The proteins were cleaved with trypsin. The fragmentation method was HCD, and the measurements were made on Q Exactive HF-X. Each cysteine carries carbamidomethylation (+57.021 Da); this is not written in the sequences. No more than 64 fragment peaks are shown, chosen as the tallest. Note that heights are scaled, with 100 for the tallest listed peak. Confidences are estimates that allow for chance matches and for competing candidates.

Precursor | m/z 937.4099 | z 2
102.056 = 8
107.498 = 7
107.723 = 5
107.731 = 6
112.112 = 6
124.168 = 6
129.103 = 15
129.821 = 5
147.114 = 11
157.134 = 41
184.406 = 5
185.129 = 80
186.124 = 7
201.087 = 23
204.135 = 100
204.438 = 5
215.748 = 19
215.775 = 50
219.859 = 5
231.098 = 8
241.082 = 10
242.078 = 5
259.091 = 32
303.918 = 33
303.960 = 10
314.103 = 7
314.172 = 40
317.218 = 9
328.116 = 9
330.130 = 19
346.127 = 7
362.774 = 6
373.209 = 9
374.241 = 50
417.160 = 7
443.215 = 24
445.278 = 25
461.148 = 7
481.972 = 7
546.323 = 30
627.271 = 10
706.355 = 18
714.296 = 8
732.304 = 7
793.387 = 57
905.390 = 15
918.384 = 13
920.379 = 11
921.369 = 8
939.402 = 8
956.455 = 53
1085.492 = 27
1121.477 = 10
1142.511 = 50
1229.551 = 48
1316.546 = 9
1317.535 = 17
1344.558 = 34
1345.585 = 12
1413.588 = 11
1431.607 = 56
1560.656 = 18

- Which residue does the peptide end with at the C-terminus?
  That is lysine (K).

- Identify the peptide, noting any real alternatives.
  - IAEESDSGEYSCTAGIGK 0.99

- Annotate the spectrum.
  102.056 = immonium E, 129.103 = y1-H2O, 147.114 = y1, 157.134 = a2, 185.129 = b2, 186.124 = y2-H2O, 201.087 = int(AE), 204.135 = y2, 231.098 = int(EE-CO), 241.082 = int(EE-H2O), 259.091 = int(EE), 314.172 = b3, 317.218 = y3, 328.116 = int(EES-H2O), 330.130 = int(AEE), 346.127 = int(EES), 374.241 = y4, 417.160 = int(AEES), 443.215 = b4, 445.278 = y5, 546.323 = y6, 627.271 = b6-H2O, 706.355 = y7, 714.296 = b7-H2O, 732.304 = b7, 793.387 = y8, 956.455 = y9, 1085.492 = y10, 1142.511 = y11, 1229.551 = y12, 1344.558 = y13, 1413.588 = y14-H2O, 1431.607 = y14, 1560.656 = y15